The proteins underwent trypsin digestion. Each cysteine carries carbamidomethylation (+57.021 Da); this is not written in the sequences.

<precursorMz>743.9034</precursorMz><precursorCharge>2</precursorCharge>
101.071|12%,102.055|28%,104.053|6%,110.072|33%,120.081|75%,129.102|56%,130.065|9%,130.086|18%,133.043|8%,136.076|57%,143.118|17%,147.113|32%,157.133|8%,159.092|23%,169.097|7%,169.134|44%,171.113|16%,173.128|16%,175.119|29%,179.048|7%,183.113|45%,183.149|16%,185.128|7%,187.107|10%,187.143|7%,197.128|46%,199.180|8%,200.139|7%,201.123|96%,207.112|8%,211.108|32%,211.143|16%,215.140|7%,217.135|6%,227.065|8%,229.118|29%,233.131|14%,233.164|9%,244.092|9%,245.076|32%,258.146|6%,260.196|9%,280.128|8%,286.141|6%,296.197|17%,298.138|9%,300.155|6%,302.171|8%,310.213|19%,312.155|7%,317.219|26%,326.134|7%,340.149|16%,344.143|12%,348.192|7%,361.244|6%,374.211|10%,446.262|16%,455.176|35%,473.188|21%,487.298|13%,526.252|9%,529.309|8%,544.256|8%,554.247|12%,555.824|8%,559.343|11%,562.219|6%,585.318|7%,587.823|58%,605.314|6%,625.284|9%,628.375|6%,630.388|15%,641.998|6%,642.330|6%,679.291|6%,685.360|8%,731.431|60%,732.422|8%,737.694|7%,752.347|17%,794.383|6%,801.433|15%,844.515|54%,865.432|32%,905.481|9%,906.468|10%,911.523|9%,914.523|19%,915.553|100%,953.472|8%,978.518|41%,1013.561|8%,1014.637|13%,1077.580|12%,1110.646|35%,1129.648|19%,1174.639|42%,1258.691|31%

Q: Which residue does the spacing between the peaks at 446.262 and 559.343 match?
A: A gap of 113.081 fits leucine or isoleucine (L/I), residue mass 113.084.

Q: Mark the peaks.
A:
  102.055 a(1)
  129.102 y(1)-H2O
  130.086 y(1)-NH3
  147.113 y(1)
  201.123 a(2)
  211.108 b(2)-H2O
  229.118 b(2)
  260.196 y(2)
  286.141 int N[+0.9840]VA
  300.155 int LEG
  317.219 y(3)
  326.134 int VEN[+0.9840]-H2O
  340.149 b(3)-H2O
  344.143 int VEN[+0.9840]
  446.262 y(4)
  455.176 b(4)-H2O
  473.188 b(4)
  554.247 b(5)-H2O
  559.343 y(5)
  625.284 b(6)-H2O
  630.388 y(6)
  731.431 y(7)
  844.515 y(8)
  915.553 y(9)
  1129.648 y(11)
  1258.691 y(12)

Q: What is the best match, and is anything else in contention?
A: EVEN[+0.9840]VAITALEGLK
Estimated confidence: 0.99

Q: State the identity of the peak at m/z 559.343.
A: At m/z 559.343: y(5), corresponding to the last 5 residues (LEGLK), charge 1+.

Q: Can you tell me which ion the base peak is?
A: m/z 915.553, ion y(9), the last 9 residues (AITALEGLK), charge 1+.

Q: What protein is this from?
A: Creatine kinase S-type, mitochondrial (Ckmt2, Q6P8J7), residues 187 to 200.

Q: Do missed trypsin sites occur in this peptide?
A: Zero.